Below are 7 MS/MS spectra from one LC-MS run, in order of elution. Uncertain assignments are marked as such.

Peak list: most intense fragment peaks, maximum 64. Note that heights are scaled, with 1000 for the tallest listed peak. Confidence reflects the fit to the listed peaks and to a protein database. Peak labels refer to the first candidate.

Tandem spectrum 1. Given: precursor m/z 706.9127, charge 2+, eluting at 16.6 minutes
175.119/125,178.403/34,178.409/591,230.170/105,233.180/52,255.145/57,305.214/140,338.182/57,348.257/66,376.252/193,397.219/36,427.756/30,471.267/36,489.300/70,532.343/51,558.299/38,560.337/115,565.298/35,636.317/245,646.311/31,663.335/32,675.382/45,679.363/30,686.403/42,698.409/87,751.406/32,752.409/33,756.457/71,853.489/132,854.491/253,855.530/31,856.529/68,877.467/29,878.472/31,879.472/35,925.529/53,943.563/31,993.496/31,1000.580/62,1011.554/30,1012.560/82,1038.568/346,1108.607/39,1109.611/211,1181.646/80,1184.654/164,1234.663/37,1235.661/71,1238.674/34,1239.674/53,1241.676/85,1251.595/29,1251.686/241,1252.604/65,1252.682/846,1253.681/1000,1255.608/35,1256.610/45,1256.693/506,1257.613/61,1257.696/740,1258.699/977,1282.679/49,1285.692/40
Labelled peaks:
175.119 y1+
305.214 intact tag
397.219 y4-NH3+
471.267 y5+
489.300 b2+
532.343 a3+
558.299 y6+
560.337 b3+
756.457 b5+
853.489 y9+
855.530 b6+
1011.554 y11+
Putative peptide: (+304.21)-PSAPVVSGPAAR (prob. 90%)

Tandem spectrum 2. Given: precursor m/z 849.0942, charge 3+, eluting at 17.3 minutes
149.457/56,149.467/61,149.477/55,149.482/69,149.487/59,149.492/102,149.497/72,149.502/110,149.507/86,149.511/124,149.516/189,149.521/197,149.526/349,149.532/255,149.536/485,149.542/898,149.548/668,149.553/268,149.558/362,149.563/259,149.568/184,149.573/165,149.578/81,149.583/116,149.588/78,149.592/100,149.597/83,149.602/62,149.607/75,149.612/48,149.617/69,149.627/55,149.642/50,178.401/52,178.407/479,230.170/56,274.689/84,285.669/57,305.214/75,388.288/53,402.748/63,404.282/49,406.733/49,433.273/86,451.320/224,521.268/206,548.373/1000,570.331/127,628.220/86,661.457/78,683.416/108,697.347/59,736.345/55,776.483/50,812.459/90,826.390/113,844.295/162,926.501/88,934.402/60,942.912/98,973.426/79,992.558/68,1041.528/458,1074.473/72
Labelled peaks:
274.689 y2++
285.669 b2++
305.214 intact tag
406.733 b4++
433.273 b1+
451.320 y1+
521.268 b6++
548.373 y2+
570.331 b2+
628.220 PGS(+27.99)NED internal
661.457 y3+
683.416 b3+
776.483 y4+
812.459 b4+
926.501 b5+
934.402 b14-NH3++
942.912 b14++
992.558 y6+
1041.528 b6+
Putative peptide: (+304.21)-QHLENDPGS(+27.99)NEDTDIPK(+304.21) (prob. 80%)

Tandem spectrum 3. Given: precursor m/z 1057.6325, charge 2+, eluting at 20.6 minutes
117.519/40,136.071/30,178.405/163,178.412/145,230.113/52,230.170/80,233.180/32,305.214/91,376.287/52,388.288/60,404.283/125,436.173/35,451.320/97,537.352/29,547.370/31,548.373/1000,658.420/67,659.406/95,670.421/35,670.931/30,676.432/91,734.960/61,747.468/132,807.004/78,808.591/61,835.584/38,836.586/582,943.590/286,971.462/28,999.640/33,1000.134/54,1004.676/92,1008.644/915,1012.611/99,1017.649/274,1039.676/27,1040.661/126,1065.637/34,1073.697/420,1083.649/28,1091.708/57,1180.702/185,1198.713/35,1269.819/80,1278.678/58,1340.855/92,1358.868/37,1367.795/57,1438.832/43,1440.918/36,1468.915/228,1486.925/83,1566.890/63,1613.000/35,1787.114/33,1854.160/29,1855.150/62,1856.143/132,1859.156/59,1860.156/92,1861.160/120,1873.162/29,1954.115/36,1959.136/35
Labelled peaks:
305.214 intact tag
376.287 a1+
404.283 b1+
451.320 y1+
537.352 b5-H3PO4++
548.373 y2+
658.420 y3-H2O+
659.406 y3-NH3+
670.931 b8-H3PO4++
676.432 y3+
734.960 b9-H3PO4++
747.468 y4+
807.004 y10-H3PO4++
808.591 a2+
836.586 b2+
943.590 y6+
1004.676 b4+
1008.644 precursor-H3PO4++
1012.611 y7-H3PO4+
1073.697 b5-H3PO4+
1083.649 y8-H3PO4+
1180.702 y9-H3PO4+
1269.819 b7-H3PO4+
1278.678 y9+
1340.855 b8-H3PO4+
1367.795 b7+
1438.832 b8+
1468.915 b9-H3PO4+
1566.890 b9+
1613.000 y10-H3PO4+
Putative peptide: (+304.21)-VK(+304.21)PAS(+79.97)PVAQPK(+304.21) (prob. 99%)

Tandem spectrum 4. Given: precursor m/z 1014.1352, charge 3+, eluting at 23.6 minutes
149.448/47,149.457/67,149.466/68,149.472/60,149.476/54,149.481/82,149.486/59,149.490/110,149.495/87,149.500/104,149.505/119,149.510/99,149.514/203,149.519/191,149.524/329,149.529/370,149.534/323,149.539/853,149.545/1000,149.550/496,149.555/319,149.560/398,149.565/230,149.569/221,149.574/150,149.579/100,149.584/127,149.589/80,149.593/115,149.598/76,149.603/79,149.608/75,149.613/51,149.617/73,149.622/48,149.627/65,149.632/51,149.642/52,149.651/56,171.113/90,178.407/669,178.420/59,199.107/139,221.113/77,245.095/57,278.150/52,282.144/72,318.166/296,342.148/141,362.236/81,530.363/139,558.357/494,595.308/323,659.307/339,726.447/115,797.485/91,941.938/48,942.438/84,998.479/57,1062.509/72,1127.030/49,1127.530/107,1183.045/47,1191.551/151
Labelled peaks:
221.113 y2+
318.166 y3+
362.236 b1+
530.363 a3+
558.357 b3+
595.308 y6-CH4SO+
659.307 y6+
726.447 b5+
797.485 b6+
941.938 b17++
942.438 b17++ iso1
998.479 b18++
1062.509 b19++
1127.030 b20++
1127.530 b20++ iso1
1183.045 b21-NH3++
1191.551 b21++
Putative peptide: (+304.21)-GPVPAATN(+0.98)GC(+57.02)TGDANGHLQEEPPM(+15.99)PTT (prob. 45%); or (+304.21)-GPVPAATNGC(+57.02)TGDAN(+0.98)GHLQEEPPM(+15.99)PTT (prob. 35%)
The peaks do not settle the modification site.

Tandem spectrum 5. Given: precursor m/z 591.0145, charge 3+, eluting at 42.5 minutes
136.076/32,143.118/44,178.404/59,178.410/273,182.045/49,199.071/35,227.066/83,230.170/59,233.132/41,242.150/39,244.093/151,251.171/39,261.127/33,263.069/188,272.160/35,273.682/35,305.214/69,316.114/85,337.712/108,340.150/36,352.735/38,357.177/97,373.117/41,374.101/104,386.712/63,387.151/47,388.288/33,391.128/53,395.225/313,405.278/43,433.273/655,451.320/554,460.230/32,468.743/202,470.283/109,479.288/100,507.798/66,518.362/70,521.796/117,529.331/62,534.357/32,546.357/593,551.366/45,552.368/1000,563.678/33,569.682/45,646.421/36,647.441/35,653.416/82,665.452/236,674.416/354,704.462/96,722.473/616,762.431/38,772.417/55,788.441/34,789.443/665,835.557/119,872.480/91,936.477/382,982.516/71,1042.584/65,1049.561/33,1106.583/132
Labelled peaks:
233.132 M(+15.99)L-CO internal
242.150 IQ internal
244.093 QD internal
261.127 M(+15.99)L internal
263.069 DM(+15.99) internal
272.160 GLT internal
305.214 intact tag
352.735 y4-H2O++
357.177 IQD internal
391.128 QDM(+15.99) internal
405.278 a1+
433.273 b1+
451.320 y1+
518.362 a2+
529.331 b2-NH3+
534.357 y2-H2O+
546.357 b2+
552.368 y2+
569.682 precursor-CH4SO+++
646.421 a3+
647.441 y3-H2O+
665.452 y3+
674.416 b3+
704.462 y4-H2O+
722.473 y4+
772.417 b4-NH3+
789.443 b4+
835.557 y5+
872.480 b5-CH4SO+
936.477 b5+
1042.584 b7-CH4SO+
1049.561 b6+
1106.583 b7+
Putative peptide: (+304.21)-QIQDM(+15.99)LGLTK(+304.21) (prob. 99%)

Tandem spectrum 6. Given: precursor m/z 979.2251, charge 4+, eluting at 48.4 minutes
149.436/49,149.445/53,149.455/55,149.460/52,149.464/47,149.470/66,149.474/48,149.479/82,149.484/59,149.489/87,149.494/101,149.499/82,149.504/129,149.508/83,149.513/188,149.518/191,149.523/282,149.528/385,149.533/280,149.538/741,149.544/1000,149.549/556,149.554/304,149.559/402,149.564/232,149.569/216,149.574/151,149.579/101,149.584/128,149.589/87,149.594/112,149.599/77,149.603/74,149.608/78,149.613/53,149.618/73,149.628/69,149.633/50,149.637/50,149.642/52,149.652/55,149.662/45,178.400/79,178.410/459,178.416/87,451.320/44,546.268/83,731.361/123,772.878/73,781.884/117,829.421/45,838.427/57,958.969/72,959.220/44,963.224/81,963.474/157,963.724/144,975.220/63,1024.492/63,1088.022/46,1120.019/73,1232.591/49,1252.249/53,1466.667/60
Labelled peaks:
451.320 y1+
546.268 b7++
731.361 b10++
772.878 b11-H2O++
781.884 b11++
829.421 b12-H2O++
838.427 b12++
963.224 precursor-CH4SO++++
963.474 precursor-CH4SO++++ iso1
963.724 precursor-CH4SO++++ iso2
1024.492 b15++
1088.022 y18-CH4SO++
1120.019 y18++
Putative peptide: (+304.21)-DRPSESDELQTIQEDSAATSESLDVM(+15.99)ASQK(+304.21) plus a sodium ion in place of a proton (+21.982 Da), site not determined (prob. 40%)

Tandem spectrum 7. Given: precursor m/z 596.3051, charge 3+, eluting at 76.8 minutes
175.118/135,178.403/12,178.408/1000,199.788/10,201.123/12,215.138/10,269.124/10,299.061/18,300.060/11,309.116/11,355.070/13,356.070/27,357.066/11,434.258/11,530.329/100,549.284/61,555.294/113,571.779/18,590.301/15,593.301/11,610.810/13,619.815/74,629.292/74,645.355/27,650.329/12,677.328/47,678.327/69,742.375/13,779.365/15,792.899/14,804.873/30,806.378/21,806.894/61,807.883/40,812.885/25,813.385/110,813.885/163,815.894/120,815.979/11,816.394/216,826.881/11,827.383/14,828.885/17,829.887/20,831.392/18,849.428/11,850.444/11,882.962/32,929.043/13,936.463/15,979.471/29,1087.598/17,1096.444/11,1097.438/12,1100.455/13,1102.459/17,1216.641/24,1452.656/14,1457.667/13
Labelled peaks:
175.118 y1+
434.258 b1+
530.329 y4+
549.284 b2+
555.294 y9++
590.301 precursor-H2O+++
610.810 y10-H2O++
619.815 y10++
645.355 y5+
650.329 a3+
677.328 y11++
678.327 b3+
979.471 y8-NH3+
Putative peptide: (+304.21)-EDEISLEDLIER, carrying a sodium ion in place of a proton (+21.982 Da) at an undetermined site (prob. 90%)

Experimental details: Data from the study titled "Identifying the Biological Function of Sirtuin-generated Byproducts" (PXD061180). The specimen is from Homo sapiens. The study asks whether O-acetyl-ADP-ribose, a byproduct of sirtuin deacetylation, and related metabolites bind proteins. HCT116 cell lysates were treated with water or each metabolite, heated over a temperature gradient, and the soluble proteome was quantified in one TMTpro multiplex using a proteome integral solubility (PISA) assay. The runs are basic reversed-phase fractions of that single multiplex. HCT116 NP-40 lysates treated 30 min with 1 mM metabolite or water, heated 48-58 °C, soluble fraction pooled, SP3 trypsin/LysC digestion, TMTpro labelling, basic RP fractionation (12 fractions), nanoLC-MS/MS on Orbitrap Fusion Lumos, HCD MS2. Recorded for this sample: strain: HCT116; material: cell lysate; extract: soluble fraction after 48-58 °C heat gradient; multiplexed treatments: water control, O-acetyl-ADP-ribose, ADP-ribose, nicotinamide, NAD, AMP (1 mM each). Digestion: trypsin. Acquired on Orbitrap Fusion Lumos with HCD.